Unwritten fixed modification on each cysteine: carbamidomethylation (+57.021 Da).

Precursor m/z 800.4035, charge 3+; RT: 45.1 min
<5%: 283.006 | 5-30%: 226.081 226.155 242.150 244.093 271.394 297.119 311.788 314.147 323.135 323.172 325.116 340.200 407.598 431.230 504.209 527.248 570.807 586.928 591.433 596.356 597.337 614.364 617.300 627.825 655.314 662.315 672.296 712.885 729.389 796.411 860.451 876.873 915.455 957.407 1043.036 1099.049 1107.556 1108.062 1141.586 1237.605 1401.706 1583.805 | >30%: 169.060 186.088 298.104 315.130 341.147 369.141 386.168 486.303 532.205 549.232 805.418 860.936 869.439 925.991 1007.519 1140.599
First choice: ANEAYLQGQLGNPKGEDQPNKK (0.99)
Mods: none
Formula: C102H163N31O36
Theoretical neutral mass: 2398.1877 Da
Error: +0.4 ppm
Matched intensity: 89%
Bond coverage: 13 of 21
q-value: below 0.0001
Protein: Fructose-bisphosphate aldolase class 2 (fbaA, P0AB72)
Protein positions: 306-327
Species: Escherichia coli
Precursor neutral mass: 2398.189 Da
Fragment annotation: [(486.303, "y4"), (614.364, "y5"), (729.389, "y6"), (915.455, "y8"), (1140.599, "y10"), (570.807, "y10++"), (627.825, "y11++"), (712.885, "y13++"), (805.418, "y15++"), (869.439, "y16++"), (925.991, "y17++"), (1007.519, "y18++"), (1043.036, "y19++"), (1107.556, "y20++"), (186.088, "b2"), (315.130, "b3"), (386.168, "b4"), (549.232, "b5"), (662.315, "b6"), (597.337, "y5-NH3"), (1237.605, "y11-NH3"), (796.411, "y15-H2O++"), (860.451, "y16-H2O++"), (860.936, "y16-NH3++"), (1099.049, "y20-NH3++"), (169.060, "b2-NH3"), (297.119, "b3-H2O"), (298.104, "b3-NH3"), (369.141, "b4-NH3"), (532.205, "b5-NH3"), (226.081, "internal NE-H2O"), (226.155, "internal PK"), (242.150, "internal LQ"), (244.093, "internal NE"), (314.147, "internal QGQ"), (340.200, "internal NPK"), (341.147, "internal DQP"), (527.248, "internal PKGED"), (1108.062, "y20++ isotope")]

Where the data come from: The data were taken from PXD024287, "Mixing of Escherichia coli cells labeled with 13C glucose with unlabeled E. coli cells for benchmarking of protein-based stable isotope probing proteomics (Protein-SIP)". Sample from Escherichia coli. Sample details: strain: K-12; material: cell pellet; medium: M9 minimal medium with glucose. Digestion protease: trypsin. Spectra were acquired by HCD fragmentation; the instrument was Q Exactive Plus.